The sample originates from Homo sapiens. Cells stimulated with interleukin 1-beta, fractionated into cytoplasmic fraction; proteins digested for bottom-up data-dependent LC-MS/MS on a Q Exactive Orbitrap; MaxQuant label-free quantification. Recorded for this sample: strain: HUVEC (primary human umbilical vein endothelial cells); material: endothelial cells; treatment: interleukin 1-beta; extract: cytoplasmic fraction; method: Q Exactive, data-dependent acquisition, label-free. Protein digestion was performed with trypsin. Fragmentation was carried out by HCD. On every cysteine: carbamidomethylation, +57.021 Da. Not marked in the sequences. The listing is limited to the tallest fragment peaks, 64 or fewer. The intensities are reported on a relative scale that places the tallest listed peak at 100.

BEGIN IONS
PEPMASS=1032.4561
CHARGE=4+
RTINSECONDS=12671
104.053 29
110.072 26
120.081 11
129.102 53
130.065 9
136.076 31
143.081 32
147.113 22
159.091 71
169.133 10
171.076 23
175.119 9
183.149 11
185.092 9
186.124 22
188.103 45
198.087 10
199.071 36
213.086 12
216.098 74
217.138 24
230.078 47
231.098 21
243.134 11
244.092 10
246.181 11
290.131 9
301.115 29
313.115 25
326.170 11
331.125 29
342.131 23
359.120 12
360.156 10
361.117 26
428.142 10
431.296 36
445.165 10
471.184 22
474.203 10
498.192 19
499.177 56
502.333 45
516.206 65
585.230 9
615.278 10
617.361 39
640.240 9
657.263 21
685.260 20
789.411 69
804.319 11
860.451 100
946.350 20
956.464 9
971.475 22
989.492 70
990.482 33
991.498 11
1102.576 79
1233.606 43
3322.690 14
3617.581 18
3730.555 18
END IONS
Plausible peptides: {"NTDNAWMETEAVNYHDETGEIMDNLMLEAGDDAGKVK": "highly likely"}
Modified residues: none
Molecular formula: C172H264N46O66S3
Theoretical neutral mass: 4125.7878 Da
Precursor mass error: +1.8 ppm
Backbone bonds with an ion: 14 of 36
Protein: ADP-ribose pyrophosphatase, mitochondrial (NUDT9, Q9BW91)
Measured neutral mass: 4125.795 Da
Peak identities: 860.451 = y9, 1102.576 = y11, 216.098 = b2, 159.091 = immonium W, 989.492 = y10, 789.411 = y8, 516.206 = b5, 499.177 = b5-NH3, 129.102 = y1-H2O, 230.078 = internal-DN, 188.103 = a2, 502.333 = y5, 1233.606 = y12, 617.361 = y6, 199.071 = b2-NH3, 431.296 = y4, 136.076 = immonium Y, 104.053 = immonium M, 301.115 = internal-DNA, 331.125 = b3, 110.072 = immonium H, 361.117 = internal-MDN, 313.115 = b3-H2O, 147.113 = y1, 971.475 = y10-H2O, 186.124 = internal-GK, 231.098 = internal-ET, 685.260 = b6-NH3, 498.192 = b5-H2O, 213.086 = internal-ET-H2O, 359.120 = internal-AGDD, 243.134 = internal-EI, 246.181 = y2, 198.087 = b2-H2O, 428.142 = b4-NH3, 445.165 = b4, 244.092 = internal-AGD, 360.156 = internal-IMD, 474.203 = internal-IMDN